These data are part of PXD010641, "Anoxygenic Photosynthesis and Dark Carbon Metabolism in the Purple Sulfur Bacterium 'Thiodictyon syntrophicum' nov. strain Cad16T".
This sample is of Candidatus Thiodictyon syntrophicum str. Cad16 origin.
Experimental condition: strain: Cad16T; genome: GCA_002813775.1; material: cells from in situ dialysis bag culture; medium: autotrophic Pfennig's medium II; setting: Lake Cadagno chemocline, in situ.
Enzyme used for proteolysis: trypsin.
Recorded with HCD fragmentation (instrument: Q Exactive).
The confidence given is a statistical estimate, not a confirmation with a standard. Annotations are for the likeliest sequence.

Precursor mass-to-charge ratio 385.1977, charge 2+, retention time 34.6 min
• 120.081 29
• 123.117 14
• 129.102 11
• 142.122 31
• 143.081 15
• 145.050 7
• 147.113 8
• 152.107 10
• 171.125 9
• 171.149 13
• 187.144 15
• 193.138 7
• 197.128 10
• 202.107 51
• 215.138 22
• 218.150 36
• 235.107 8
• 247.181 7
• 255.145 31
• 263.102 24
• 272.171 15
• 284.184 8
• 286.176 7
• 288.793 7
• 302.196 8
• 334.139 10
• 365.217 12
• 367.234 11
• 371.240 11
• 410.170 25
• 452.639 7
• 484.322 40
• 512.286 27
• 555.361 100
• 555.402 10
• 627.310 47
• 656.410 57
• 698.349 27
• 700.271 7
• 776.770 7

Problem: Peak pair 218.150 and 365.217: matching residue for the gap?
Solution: Peak-to-peak difference 147.067; matches phenylalanine (F), residue mass 147.068.

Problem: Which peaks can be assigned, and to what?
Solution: 627.310 y5; 218.150 y2; 120.081 imm F; 698.349 y6; 512.286 y4; 410.170 internal DFF; 143.081 b2; 365.217 y3; 129.102 y1-H2O; 334.139 internal ADF; 147.113 y1

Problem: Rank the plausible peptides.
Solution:
- AADFFAK: 99%

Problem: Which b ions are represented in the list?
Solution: b2.

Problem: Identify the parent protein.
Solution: C4-dicarboxylate ABC transporter (THSYN_04050, A0A2K8U3P6), residues 44 to 50.

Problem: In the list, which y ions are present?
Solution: y1, y2, y3, y4, y5 and y6.